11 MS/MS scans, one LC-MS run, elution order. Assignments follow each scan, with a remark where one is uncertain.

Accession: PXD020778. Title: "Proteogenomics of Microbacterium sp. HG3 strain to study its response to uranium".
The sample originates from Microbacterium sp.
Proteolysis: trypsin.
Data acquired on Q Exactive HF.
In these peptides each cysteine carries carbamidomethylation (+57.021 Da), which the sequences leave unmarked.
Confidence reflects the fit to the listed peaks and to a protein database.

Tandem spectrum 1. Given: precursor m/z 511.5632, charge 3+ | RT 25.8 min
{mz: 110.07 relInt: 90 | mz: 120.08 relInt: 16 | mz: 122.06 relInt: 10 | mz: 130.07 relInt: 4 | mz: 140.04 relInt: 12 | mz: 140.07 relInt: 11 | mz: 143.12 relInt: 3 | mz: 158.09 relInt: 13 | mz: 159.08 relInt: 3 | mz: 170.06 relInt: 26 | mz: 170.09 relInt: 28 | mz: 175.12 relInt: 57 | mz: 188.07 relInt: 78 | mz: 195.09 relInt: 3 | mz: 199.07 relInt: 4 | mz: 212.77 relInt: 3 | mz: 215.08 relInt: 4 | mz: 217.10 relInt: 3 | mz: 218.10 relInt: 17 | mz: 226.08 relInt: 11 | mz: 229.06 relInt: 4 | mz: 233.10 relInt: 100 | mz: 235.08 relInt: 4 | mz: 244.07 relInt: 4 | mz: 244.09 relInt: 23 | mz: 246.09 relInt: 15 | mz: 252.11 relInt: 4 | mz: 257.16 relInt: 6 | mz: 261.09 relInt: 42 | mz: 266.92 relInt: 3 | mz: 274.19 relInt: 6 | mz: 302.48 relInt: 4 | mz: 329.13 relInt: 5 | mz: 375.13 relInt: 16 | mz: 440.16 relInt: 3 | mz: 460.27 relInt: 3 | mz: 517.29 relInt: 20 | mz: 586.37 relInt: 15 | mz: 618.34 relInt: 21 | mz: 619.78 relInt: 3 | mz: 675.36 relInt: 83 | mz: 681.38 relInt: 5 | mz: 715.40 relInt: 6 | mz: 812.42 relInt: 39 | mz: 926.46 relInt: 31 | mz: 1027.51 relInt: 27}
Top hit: MENMTNHGTGWVR
ID confidence: 0.99
Calculated monoisotopic mass: 1531.6660 Da
Peaks accounted for:
| m/z | ion |
|---|---|
| 110.07 | immonium H |
| 158.09 | y(1)-NH3 |
| 159.08 | int. GT |
| 175.12 | y(1) |
| 195.09 | int. HG |
| 218.10 | int. NM-CO |
| 226.08 | int. EN-H2O |
| 233.10 | a(2) |
| 244.09 | int. EN |
| 246.09 | int. NM |
| 252.11 | int. NH |
| 257.16 | y(2)-NH3 |
| 261.09 | b(2) |
| 274.19 | y(2) |
| 375.13 | b(3) |
| 460.27 | y(3) |
| 517.29 | y(4) |
| 618.34 | y(5) |
| 675.36 | y(6) |
| 812.42 | y(7) |
| 926.46 | y(8) |
| 1027.51 | y(9) |

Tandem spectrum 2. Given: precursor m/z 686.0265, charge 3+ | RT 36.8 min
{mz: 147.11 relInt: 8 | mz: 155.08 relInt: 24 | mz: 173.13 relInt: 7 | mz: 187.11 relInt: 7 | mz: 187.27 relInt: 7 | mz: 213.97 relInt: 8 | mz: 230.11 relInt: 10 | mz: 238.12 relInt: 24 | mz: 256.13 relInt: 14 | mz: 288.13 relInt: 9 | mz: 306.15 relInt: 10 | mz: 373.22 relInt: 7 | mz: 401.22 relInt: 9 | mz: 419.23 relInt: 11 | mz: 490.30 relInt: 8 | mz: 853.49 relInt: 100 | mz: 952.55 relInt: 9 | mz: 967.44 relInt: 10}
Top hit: GPTVTQYEVEVGHGVKVEK
ID confidence: 0.90
Calculated monoisotopic mass: 2055.0637 Da
Peaks accounted for:
| m/z | ion |
|---|---|
| 147.11 | y(1) |
| 155.08 | b(2) |
| 230.11 | int. TQ |
| 238.12 | b(3)-H2O |
| 256.13 | b(3) |
| 853.49 | y(8) |
| 952.55 | y(9) |

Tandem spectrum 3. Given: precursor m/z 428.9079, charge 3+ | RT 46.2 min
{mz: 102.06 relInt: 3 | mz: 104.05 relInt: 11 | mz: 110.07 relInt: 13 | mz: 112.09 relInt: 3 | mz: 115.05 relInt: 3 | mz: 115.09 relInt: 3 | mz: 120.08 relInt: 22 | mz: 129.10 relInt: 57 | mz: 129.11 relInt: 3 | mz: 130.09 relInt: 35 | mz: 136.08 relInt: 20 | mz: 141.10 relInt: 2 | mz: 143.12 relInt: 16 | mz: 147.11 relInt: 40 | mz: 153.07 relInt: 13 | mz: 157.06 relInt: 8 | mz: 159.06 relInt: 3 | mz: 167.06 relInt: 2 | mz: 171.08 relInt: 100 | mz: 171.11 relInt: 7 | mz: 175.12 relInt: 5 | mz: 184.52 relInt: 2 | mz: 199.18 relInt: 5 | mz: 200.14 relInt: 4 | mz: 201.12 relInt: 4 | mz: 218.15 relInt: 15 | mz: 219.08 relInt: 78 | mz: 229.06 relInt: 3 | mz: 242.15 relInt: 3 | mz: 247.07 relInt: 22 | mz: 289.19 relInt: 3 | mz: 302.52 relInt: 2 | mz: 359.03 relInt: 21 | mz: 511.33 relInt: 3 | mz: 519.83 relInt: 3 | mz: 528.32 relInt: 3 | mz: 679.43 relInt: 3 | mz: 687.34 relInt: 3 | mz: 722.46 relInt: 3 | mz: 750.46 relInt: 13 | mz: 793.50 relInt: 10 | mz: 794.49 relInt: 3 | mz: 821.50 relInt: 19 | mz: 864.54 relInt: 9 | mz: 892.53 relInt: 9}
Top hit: DMAGLLRPAAAAK
ID confidence: 0.90
Calculated monoisotopic mass: 1283.7020 Da
Peaks accounted for:
| m/z | ion |
|---|---|
| 104.05 | immonium M |
| 112.09 | immonium R-NH3 |
| 129.10 | y(1)-H2O |
| 129.11 | immonium R |
| 130.09 | y(1)-NH3 |
| 147.11 | y(1) |
| 200.14 | y(2)-H2O |
| 201.12 | y(2)-NH3 |
| 218.15 | y(2) |
| 219.08 | a(2) |
| 229.06 | b(2)-H2O |
| 242.15 | int. AGL |
| 247.07 | b(2) |
| 289.19 | y(3) |
| 519.83 | y(11)²⁺ |
| 528.32 | y(6) |

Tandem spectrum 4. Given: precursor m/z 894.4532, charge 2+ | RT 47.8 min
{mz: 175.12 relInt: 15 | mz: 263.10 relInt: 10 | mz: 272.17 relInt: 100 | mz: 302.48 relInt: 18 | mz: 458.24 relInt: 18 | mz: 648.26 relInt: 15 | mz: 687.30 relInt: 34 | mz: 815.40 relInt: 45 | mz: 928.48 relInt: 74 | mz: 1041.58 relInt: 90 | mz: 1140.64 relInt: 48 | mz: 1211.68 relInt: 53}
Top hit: FDENAAVILKNDGEPR
ID confidence: 0.99
Calculated monoisotopic mass: 1786.8850 Da
Peaks accounted for:
| m/z | ion |
|---|---|
| 175.12 | y(1) |
| 263.10 | b(2) |
| 272.17 | y(2) |
| 458.24 | y(4) |
| 648.26 | b(6) |
| 687.30 | y(6) |
| 815.40 | y(7) |
| 928.48 | y(8) |
| 1041.58 | y(9) |
| 1140.64 | y(10) |
| 1211.68 | y(11) |

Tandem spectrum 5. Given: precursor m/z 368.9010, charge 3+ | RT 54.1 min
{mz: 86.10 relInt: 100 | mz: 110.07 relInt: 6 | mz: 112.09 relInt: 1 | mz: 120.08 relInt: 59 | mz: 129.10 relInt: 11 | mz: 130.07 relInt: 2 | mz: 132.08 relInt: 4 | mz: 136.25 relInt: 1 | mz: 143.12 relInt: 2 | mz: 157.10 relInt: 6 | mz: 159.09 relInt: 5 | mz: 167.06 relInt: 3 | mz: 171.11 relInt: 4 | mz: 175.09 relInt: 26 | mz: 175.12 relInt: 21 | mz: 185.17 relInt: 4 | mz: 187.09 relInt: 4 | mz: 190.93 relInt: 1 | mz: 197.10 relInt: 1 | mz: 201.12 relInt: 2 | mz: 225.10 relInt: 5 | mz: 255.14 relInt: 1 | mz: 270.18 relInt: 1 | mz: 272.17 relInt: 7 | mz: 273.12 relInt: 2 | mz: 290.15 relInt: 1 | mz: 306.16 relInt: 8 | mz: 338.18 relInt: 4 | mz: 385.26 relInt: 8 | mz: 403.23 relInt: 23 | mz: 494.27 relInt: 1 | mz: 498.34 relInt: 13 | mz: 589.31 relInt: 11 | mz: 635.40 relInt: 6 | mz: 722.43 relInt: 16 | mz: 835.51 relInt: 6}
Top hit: LGVISHLLPR
ID confidence: 0.99
Calculated monoisotopic mass: 1103.6815 Da
Peaks accounted for:
| m/z | ion |
|---|---|
| 86.10 | immonium L/I |
| 110.07 | immonium H |
| 112.09 | immonium R-NH3 |
| 129.10 | int. GV-CO |
| 143.12 | a(2) |
| 157.10 | int. GV |
| 171.11 | b(2) |
| 175.12 | y(1) |
| 197.10 | int. SH-CO |
| 201.12 | int. IS |
| 225.10 | int. SH |
| 255.14 | y(2)-NH3 |
| 270.18 | b(3) |
| 272.17 | y(2) |
| 338.18 | int. ISH |
| 385.26 | y(3) |
| 498.34 | y(4) |
| 635.40 | y(5) |
| 722.43 | y(6) |
| 835.51 | y(7) |

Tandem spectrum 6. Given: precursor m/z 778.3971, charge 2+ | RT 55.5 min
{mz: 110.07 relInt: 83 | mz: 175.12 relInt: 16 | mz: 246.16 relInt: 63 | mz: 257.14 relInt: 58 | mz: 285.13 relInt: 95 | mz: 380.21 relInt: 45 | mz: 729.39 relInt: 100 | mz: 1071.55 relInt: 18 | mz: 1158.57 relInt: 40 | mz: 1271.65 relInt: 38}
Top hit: HFLSLGGDPGITDAR
ID confidence: 0.90
Calculated monoisotopic mass: 1554.7791 Da
Peaks accounted for:
| m/z | ion |
|---|---|
| 110.07 | immonium H |
| 175.12 | y(1) |
| 246.16 | y(2) |
| 257.14 | a(2) |
| 285.13 | b(2) |
| 380.21 | b(3)-H2O |
| 729.39 | y(7) |
| 1071.55 | y(11) |
| 1158.57 | y(12) |
| 1271.65 | y(13) |

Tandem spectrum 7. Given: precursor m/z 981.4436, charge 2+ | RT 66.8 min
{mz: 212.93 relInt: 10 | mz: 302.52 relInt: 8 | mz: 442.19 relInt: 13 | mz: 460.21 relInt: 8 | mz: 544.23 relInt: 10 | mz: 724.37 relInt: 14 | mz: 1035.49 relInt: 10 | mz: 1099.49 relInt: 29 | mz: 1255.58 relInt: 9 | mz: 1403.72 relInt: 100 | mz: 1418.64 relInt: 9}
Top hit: TNDNVVGYPM(ox)MPVYMSK
ID confidence: 0.30
Other contenders: TNDNVVGYPMM(ox)PVYMSK (confidence 0.30); anything else (confidence 0.40)
The fragments leave the site open.
Peaks accounted for, assuming the first:
| m/z | ion |
|---|---|
| 544.23 | b(5) |
| 724.37 | y(6) |
| 1099.49 | y(9) |
| 1255.58 | y(11)-CH4SO |
| 1418.64 | y(12) |

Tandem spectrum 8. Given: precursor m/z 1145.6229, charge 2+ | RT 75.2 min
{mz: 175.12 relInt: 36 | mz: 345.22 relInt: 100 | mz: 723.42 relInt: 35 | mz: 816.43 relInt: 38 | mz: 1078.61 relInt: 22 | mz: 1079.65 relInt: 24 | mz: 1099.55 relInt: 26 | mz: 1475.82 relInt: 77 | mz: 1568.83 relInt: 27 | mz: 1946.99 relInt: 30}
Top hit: VLAARPDLLELPADEQVDVAR
ID confidence: 0.90
Calculated monoisotopic mass: 2289.2329 Da
Peaks accounted for:
| m/z | ion |
|---|---|
| 175.12 | y(1) |
| 345.22 | y(3) |
| 723.42 | b(7) |
| 816.43 | y(7) |
| 1078.61 | b(10) |
| 1099.55 | y(10) |

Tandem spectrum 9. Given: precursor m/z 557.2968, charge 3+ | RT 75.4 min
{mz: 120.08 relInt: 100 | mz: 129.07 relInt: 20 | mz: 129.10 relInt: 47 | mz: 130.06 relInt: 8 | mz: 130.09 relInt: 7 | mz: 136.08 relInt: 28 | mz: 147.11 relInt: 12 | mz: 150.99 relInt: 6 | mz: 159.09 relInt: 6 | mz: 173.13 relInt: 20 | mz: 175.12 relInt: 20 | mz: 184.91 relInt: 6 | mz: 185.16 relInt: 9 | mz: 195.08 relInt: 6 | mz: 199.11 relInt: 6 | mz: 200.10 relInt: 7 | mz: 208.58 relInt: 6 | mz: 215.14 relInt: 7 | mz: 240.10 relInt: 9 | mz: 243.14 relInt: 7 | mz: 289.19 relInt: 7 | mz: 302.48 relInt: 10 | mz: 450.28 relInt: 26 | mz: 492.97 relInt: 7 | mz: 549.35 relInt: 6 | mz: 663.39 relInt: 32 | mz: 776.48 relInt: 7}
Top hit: QQEM(ox)LTFLNVFRK
ID confidence: 0.90
Calculated monoisotopic mass: 1668.8658 Da
Peaks accounted for:
| m/z | ion |
|---|---|
| 120.08 | immonium F |
| 129.10 | y(1)-H2O |
| 130.09 | y(1)-NH3 |
| 147.11 | y(1) |
| 215.14 | int. LT |
| 240.10 | b(2)-NH3 |
| 450.28 | y(3) |
| 549.35 | y(4) |
| 663.39 | y(5) |
| 776.48 | y(6) |

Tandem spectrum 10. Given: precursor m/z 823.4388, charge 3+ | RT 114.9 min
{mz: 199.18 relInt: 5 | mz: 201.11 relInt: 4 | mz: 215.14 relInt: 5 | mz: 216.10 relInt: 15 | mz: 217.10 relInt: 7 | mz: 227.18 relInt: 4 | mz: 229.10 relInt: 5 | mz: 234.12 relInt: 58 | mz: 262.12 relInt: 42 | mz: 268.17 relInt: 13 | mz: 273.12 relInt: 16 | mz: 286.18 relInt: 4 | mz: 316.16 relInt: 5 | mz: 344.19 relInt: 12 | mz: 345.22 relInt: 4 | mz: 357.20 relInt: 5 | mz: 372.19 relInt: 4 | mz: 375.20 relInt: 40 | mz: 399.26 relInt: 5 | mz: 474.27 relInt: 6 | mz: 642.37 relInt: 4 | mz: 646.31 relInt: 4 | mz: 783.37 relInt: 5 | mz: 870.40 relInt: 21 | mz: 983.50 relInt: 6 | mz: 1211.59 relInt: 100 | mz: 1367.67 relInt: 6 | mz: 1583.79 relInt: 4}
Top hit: NFLATLLLSQGVPMISHGDELGR
ID confidence: 0.90
Calculated monoisotopic mass: 2467.2893 Da
Peaks accounted for:
| m/z | ion |
|---|---|
| 199.18 | int. LL-CO |
| 201.11 | int. PM-CO |
| 215.14 | int. TL |
| 216.10 | int. SQ |
| 227.18 | int. LL |
| 229.10 | int. PM |
| 234.12 | a(2) |
| 262.12 | b(2) |
| 268.17 | int. LAT-H2O |
| 273.12 | int. SQG |
| 286.18 | int. LAT |
| 345.22 | y(3) |
| 357.20 | b(3)-H2O |
| 372.19 | int. SQGV |
| 375.20 | b(3) |
| 399.26 | int. LATL |
| 474.27 | y(4) |
| 642.37 | b(6)-H2O |
| 646.31 | y(6) |
| 783.37 | y(7) |
| 870.40 | y(8) |
| 983.50 | y(9) |
| 1211.59 | y(11) |
| 1367.67 | y(13) |

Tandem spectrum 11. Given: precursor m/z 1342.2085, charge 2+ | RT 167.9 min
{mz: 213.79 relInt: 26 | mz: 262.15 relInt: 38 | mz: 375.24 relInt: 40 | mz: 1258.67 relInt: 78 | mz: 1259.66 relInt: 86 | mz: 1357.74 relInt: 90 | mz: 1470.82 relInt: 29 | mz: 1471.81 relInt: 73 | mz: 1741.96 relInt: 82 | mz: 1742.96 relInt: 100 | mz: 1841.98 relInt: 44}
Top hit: LNEEDELVSALLVNAEDDILLISR
ID confidence: 0.90
Calculated monoisotopic mass: 2682.3964 Da
Peaks accounted for:
| m/z | ion |
|---|---|
| 262.15 | y(2) |
| 375.24 | y(3) |
| 1258.67 | y(11) |
| 1357.74 | y(12) |
| 1470.82 | y(13) |
| 1741.96 | y(16) |
| 1742.96 | y(16) M+1 |